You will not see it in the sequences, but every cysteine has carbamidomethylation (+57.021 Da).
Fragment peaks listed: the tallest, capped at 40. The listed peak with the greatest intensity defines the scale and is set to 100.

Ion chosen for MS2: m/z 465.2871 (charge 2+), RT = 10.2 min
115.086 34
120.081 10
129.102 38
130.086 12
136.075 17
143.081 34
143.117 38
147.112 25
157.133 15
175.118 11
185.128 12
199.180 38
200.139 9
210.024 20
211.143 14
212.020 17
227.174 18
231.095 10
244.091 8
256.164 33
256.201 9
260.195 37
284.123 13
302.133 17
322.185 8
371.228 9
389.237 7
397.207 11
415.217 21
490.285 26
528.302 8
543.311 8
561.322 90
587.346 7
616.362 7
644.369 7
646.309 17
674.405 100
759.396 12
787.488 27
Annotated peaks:
mz,ion
147.112,y1
260.195,y2
389.237,y3
490.285,y4
561.322,y5
674.405,y6
787.488,y7
143.081,b2
256.164,b3
129.102,y1-H2O
130.086,y1-NH3
371.228,y3-H2O
543.311,y5-H2O
115.086,a2
157.133,internal-AI-CO
185.128,internal-AI
199.180,internal-IL-CO
227.174,internal-IL
231.095,internal-TE
284.123,internal-ATE-H2O
302.133,internal-ATE
415.217,internal-LATE
Sequences that fit:
1. AAILATEIK | almost certain, 99%
Formula: C42H76N10O13 | Calculated monoisotopic mass: 928.5593 Da | Mass error: +0.3 ppm | Explained intensity: 73% | Bonds covered: 7 of 8 | Measured neutral mass: 928.560 Da

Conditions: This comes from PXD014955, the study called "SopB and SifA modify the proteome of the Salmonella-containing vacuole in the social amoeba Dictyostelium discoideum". Species listed for the study: Dictyostelium discoideum and Salmonella enterica subsp. enterica serovar Typhimurium str. 14028S. Sample details: fraction: gel slice 4. Protease for the digest: trypsin. Measured on Q Exactive (HCD).